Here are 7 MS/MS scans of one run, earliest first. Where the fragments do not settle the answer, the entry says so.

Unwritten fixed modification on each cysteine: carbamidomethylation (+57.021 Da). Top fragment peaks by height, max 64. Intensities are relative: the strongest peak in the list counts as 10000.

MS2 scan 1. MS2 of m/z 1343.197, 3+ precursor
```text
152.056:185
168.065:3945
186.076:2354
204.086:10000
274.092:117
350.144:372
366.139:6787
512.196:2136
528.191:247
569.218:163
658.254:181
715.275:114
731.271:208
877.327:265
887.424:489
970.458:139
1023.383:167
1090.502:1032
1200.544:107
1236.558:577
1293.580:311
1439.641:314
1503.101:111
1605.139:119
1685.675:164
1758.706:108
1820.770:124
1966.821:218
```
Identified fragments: no ion series assigned
Leading candidate: no confident match

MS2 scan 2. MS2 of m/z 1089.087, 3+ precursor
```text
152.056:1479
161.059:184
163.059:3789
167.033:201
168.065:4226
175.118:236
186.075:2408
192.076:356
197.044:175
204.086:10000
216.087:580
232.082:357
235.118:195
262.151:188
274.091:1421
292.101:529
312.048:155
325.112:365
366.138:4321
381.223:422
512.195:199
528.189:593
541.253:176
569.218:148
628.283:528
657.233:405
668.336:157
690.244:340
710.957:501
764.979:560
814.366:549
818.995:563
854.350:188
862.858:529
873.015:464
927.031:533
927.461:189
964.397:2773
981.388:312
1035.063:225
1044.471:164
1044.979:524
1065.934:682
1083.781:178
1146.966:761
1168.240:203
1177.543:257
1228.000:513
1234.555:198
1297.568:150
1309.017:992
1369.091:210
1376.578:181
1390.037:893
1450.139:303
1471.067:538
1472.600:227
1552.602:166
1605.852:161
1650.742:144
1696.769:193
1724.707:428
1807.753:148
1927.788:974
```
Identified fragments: 204.086 oxonium HexNAc, 366.138 oxonium HexHexNAc, 168.065 oxonium HexNAc-2H2O, 964.397 Y1(2+), 186.075 oxonium HexNAc-H2O, 1309.017 Y5(2+), 1927.788 Y1, 1146.966 Y3(2+), 1065.934 Y2(2+), 528.189 oxonium Hex2HexNAc, 818.995 Y4(3+), 764.979 Y3(3+), 814.366 y6, 862.858 Y0(2+), 628.283 y5, 1228.000 Y4(2+), 710.957 Y2(3+), 873.015 Y5(3+), 1724.707 Y0, 381.223 y3, 1177.543 y9, 235.118 internal PH, 541.253 y4
Leading candidate: CSGNESYLWSCPHK with an N-glycan of about 1541 Da, composition not settled - good

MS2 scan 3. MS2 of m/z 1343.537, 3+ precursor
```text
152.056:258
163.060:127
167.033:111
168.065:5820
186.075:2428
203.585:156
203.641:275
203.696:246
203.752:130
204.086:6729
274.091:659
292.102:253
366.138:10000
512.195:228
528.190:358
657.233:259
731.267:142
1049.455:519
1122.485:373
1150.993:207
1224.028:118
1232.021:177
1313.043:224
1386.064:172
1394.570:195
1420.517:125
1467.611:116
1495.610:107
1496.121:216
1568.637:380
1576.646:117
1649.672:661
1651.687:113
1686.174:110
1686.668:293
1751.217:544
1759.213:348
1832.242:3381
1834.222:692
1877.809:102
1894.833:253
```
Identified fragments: no ion series assigned
Leading candidate: no peptide assigned

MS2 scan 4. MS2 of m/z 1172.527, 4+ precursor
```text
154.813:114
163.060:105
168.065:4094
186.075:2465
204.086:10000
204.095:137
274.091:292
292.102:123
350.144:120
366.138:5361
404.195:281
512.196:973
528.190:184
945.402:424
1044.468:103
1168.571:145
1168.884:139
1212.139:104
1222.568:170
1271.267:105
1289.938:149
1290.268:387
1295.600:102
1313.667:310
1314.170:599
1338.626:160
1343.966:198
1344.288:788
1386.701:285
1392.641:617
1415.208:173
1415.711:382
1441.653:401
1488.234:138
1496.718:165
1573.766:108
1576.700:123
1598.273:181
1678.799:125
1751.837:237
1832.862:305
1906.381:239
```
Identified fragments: no ion series assigned
Leading candidate: unassigned

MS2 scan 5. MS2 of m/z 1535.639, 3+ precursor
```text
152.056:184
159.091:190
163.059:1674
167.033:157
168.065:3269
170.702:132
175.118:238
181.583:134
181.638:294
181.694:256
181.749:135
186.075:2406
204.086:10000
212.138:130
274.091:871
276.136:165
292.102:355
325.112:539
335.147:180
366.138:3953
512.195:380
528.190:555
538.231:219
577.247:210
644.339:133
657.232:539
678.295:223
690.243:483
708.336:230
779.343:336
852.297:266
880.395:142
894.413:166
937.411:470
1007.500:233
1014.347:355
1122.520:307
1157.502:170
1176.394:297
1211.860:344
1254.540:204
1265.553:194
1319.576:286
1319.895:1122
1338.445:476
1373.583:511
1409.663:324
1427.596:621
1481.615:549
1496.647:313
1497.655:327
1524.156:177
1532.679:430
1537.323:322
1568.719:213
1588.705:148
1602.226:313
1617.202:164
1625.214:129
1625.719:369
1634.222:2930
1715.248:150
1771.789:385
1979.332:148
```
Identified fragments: 204.086 oxonium HexNAc, 366.138 oxonium HexHexNAc, 168.065 oxonium HexNAc-2H2O, 1634.222 Y1(2+), 186.075 oxonium HexNAc-H2O, 528.190 oxonium Hex2HexNAc, 937.411 y8, 1532.679 Y0(2+), 779.343 y6, 1497.655 b12 iso1, 1496.647 b12, 1122.520 b9, 175.118 y1, 1007.500 b8, 708.336 b6, 678.295 y5, 538.231 b4, 577.247 y4, 159.091 imm. W, 335.147 y2, 1157.502 Y2(3+), 894.413 b7, 276.136 b2, 880.395 y7, 644.339 b6-64, 212.138 b2-64
Leading candidate: M[+15.9949]KFDGLWIDMNEPSSFVNGTTTNQCR carrying about 1541 Da of N-glycan of unsettled composition - good

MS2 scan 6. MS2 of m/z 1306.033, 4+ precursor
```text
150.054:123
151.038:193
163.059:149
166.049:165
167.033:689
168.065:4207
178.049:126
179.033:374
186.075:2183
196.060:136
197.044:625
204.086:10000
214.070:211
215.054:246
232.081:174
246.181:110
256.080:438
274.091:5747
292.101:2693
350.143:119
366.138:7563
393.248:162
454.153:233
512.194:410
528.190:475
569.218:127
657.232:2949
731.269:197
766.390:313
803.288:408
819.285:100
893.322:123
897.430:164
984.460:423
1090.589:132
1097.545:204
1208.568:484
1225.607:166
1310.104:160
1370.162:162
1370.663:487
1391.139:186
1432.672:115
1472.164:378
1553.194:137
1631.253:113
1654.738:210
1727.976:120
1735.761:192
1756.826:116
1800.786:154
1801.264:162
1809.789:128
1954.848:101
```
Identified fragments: 204.086 oxonium HexNAc, 366.138 oxonium HexHexNAc, 274.091 oxonium NeuAc-H2O, 168.065 oxonium HexNAc-2H2O, 657.232 oxonium HexHexNAcNeuAc, 292.101 oxonium NeuAc, 186.075 oxonium HexNAc-H2O, 1208.568 y11-17, 528.190 oxonium Hex2HexNAc, 984.460 y9, 512.194 oxonium HexHexNAcFuc, 1472.164 Y4(2+), 766.390 y7, 1097.545 y10, 1391.139 Y3(2+), 1225.607 y11, 897.430 y8, 393.248 y3, 1310.104 Y2(2+), 1553.194 Y5(2+), 1756.826 y16, 246.181 y2
Leading candidate: TLN[+3007.0580]QSSDELQLSMGNAMFVK selected as M+1 - good
Bonds covered: 8 of 19 | Order not shown by the fragments: T1-Q4, S5-L9, G14-M17, V19-K20

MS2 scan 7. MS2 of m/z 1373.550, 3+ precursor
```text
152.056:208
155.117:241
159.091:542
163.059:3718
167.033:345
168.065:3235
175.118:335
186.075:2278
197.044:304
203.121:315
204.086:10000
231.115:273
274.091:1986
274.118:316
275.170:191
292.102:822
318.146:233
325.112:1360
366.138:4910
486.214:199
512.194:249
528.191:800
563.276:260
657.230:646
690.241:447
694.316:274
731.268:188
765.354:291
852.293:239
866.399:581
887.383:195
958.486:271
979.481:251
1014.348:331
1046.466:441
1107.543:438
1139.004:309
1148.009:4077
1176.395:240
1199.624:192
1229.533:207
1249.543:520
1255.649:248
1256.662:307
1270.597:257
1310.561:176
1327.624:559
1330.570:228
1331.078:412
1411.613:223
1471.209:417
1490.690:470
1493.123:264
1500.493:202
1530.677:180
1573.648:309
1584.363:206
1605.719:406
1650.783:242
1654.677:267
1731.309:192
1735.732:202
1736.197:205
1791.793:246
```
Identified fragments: 204.086 oxonium HexNAc, 366.138 oxonium HexHexNAc, 1148.009 Y1(2+), 168.065 oxonium HexNAc-2H2O, 186.075 oxonium HexNAc-H2O, 528.191 oxonium Hex2HexNAc, 159.091 imm. W, 1249.543 Y2(2+), 1046.466 Y0(2+), 1107.543 y10-17, 1331.078 Y3(2+) iso1, 175.118 y1, 274.118 internal SW, 203.121 a2, 231.115 b2, 1270.597 y11-17, 318.146 b3, 1330.570 Y3(2+), 1411.613 b11-18, 486.214 b4-18, 887.383 Y3(3+), 1530.677 b12
Leading candidate: VMSWWDYGYQITAMANR with an N-glycan of about 2027 Da, composition not settled - good

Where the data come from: Protease for the digest: trypsin. For these spectra the fragmentation method was HCD.